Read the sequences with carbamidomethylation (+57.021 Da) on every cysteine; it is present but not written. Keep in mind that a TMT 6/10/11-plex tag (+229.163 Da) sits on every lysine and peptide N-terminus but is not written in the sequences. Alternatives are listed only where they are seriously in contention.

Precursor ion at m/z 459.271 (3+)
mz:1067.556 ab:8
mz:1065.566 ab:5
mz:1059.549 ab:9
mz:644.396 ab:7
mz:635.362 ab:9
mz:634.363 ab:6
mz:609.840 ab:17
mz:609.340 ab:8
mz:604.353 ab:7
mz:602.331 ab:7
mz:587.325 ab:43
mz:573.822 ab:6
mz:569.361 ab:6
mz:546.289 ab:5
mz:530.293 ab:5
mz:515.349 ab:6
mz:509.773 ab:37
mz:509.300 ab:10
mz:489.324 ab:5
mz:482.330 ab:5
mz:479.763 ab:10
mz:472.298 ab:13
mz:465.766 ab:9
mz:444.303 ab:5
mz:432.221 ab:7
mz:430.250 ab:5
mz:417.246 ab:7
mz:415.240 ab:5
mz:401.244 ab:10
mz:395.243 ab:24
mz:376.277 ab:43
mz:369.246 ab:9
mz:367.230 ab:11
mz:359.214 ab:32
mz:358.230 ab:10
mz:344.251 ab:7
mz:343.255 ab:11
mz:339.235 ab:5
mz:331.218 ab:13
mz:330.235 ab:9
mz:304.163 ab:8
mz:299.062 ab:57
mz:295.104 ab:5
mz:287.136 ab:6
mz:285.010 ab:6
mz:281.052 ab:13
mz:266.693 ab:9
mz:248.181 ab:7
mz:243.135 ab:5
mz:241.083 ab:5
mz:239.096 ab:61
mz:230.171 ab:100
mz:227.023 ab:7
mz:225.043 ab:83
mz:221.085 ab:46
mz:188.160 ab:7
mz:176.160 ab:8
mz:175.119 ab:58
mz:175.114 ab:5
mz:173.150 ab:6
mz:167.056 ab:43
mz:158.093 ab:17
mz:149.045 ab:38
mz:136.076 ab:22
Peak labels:
y1: 376.28
y2^2: 266.69
y3^2: 331.22
y4^2: 395.24
y6^2: 509.30
b1: 359.21
b2: 472.30
b3: 587.33
y2-NH3: 515.35
y3-NH3: 644.40
a2: 444.30
tag ion: 230.17
Assignment: ELDQERK
Est. probability: 99%
PTMs: only the fixed ones
Formula: C53[13C]8H104N14[15N]2O19
Theoretical neutral mass: 1374.7873 Da
Backbone bonds with an ion: 6 of 6
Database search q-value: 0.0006
Order not shown by the fragments: none

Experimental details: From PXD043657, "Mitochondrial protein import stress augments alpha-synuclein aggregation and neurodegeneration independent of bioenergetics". The sample under study is from Mus musculus. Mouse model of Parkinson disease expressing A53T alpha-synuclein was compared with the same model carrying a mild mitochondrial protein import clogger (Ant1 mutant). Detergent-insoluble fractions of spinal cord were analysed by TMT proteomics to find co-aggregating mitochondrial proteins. Sample conditions: material: spinal cord, Triton X-100 insoluble fraction; extract: 0.5% Triton X-100 insoluble fraction. Protease for the digest: trypsin. Mass spectrometer: Orbitrap Fusion Lumos.